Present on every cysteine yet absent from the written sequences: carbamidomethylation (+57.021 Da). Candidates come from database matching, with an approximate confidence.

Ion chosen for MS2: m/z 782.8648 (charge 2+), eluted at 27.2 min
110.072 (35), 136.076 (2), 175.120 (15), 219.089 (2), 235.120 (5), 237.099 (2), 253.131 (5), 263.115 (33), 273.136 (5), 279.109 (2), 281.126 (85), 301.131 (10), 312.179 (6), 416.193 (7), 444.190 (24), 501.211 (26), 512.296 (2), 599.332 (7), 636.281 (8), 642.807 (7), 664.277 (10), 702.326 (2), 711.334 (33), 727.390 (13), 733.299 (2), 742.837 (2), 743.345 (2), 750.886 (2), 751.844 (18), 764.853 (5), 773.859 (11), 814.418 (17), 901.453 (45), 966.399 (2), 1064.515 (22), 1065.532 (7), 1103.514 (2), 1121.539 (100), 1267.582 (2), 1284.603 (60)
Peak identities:
110.072 imm. H
136.076 imm. Y
175.120 y1
253.131 a2
263.115 b2-H2O
273.136 internal HY-CO
281.126 b2
301.131 internal HY
312.179 y2
416.193 a3
444.190 b3
501.211 b4
512.296 y4
599.332 y5
636.281 a5
642.807 y12 2+
664.277 b5
702.326 y13-H2O 2+
711.334 y13 2+
727.390 y7
733.299 b6-H2O
773.859 p-H2O 2+
814.418 y8
901.453 y9
966.399 b9
1064.515 y10
1121.539 y11
1267.582 y12-NH3
1284.603 y12
Putative IDs:
  (ac)-THYGYSSGASSLHR	high, 99%
Modifications: acetylation on the N-terminus
Formula: C67H97N21O23
Calculated monoisotopic mass: 1563.7066 Da
Organism: Homo sapiens
Residues whose order the peaks leave open: G8-A9, S11-L12

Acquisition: In terms of species, the sample is from Homo sapiens. Peptides were produced with trypsin as the protease. The fragments were produced by HCD.